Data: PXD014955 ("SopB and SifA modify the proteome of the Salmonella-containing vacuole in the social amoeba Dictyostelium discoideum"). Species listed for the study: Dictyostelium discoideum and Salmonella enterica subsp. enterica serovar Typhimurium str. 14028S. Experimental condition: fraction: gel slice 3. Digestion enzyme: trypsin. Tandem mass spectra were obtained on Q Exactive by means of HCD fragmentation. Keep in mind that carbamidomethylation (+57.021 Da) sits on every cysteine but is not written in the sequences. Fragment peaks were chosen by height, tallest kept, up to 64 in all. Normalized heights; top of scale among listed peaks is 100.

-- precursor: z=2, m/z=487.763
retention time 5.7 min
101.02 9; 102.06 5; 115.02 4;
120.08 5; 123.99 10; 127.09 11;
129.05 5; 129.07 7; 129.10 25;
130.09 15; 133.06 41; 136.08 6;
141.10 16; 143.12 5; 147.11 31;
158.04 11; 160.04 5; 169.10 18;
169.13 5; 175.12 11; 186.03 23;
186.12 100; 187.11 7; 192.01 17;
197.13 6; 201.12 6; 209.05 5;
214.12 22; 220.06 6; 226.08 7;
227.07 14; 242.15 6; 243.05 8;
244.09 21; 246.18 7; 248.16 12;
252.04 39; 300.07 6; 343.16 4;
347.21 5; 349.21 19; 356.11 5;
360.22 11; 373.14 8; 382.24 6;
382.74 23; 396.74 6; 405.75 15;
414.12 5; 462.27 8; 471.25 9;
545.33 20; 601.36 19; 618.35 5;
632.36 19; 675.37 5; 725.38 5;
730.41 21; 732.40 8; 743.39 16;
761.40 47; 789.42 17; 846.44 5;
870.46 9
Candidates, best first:
* NVESPVTTK (99%)
Molecular formula: C41H71N11O16; Theoretical neutral mass: 973.5080 Da; Bonds covered: 6 of 8; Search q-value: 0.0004; From protein: Nucleolar GTP-binding protein 2 (DDB_G0280289, Q54VK1); Protein positions: 649-657; Protein's organism: Dictyostelium discoideum; Measured neutral mass: 973.511 Da
What each peak is:
101.02 9 <none>; 102.06 5 <imm(E)>; 115.02 4 <none>;
120.08 5 <none>; 123.99 10 <none>; 127.09 11 <none>;
129.05 5 <none>; 129.07 7 <none>; 129.10 25 <y_1-H2O>;
130.09 15 <y_1-NH3>; 133.06 41 <none>; 136.08 6 <none>;
141.10 16 <none>; 143.12 5 <none>; 147.11 31 <y_1>;
158.04 11 <none>; 160.04 5 <none>; 169.10 18 <none>;
169.13 5 <none>; 175.12 11 <none>; 186.03 23 <none>;
186.12 100 <a_2>; 187.11 7 <none>; 192.01 17 <none>;
197.13 6 <none>; 201.12 6 <none>; 209.05 5 <none>;
214.12 22 <b_2>; 220.06 6 <none>; 226.08 7 <none>;
227.07 14 <none>; 242.15 6 <none>; 243.05 8 <none>;
244.09 21 <none>; 246.18 7 <none>; 248.16 12 <y_2>;
252.04 39 <none>; 300.07 6 <none>; 343.16 4 <b_3>;
347.21 5 <none>; 349.21 19 <y_3>; 356.11 5 <none>;
360.22 11 <none>; 373.14 8 <none>; 382.24 6 <none>;
382.74 23 <none>; 396.74 6 <none>; 405.75 15 <none>;
414.12 5 <none>; 462.27 8 <none>; 471.25 9 <none>;
545.33 20 <y_5>; 601.36 19 <none>; 618.35 5 <none>;
632.36 19 <y_6>; 675.37 5 <none>; 725.38 5 <none>;
730.41 21 <none>; 732.40 8 <none>; 743.39 16 <y_7-H2O>;
761.40 47 <y_7>; 789.42 17 <none>; 846.44 5 <none>;
870.46 9 <none>